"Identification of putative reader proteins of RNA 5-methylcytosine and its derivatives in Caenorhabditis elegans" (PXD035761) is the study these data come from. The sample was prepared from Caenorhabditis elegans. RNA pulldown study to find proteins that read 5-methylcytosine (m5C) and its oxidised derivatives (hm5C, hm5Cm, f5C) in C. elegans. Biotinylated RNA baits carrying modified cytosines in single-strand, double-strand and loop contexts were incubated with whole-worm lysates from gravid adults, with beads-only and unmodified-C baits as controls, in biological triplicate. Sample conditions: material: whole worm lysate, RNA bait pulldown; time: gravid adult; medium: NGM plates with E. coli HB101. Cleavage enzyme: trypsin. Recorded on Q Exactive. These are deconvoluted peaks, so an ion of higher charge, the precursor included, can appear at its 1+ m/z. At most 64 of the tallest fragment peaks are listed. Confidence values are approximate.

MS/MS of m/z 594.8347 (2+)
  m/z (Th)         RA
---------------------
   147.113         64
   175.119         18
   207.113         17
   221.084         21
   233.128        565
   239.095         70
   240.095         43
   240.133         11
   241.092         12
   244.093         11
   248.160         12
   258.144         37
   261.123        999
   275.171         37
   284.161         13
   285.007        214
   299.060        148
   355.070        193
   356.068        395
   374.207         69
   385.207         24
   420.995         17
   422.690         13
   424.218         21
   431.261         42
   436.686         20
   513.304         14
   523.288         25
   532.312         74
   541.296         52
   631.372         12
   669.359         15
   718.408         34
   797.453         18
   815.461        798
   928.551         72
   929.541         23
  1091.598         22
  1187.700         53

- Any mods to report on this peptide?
  No.

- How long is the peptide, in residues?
  Length: 11 residues.

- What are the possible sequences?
  PYIPSVTGVQK, 0.99

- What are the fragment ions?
  * 261.123 = b2
* 815.461 = y8
* 233.128 = a2
* 532.312 = y5
* 928.551 = y9
* 374.207 = b3
* 147.113 = y1
* 541.296 = internal PSVTGV
* 431.261 = y4
* 275.171 = y2
* 258.144 = y2-NH3
* 718.408 = y7
* 385.207 = internal PSVT
* 1091.598 = y10
* 797.453 = y8-H2O
* 284.161 = internal PSV
* 631.372 = y6

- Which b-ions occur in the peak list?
  b2 and b3.

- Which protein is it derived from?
  Methylmalonic aciduria type A homolog, mitochondrial (mmaa-1, Q22111), residues 30 to 40.

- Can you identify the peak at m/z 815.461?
  m/z 815.461, ion y8, the last 8 residues (PSVTGVQK), charge 1+.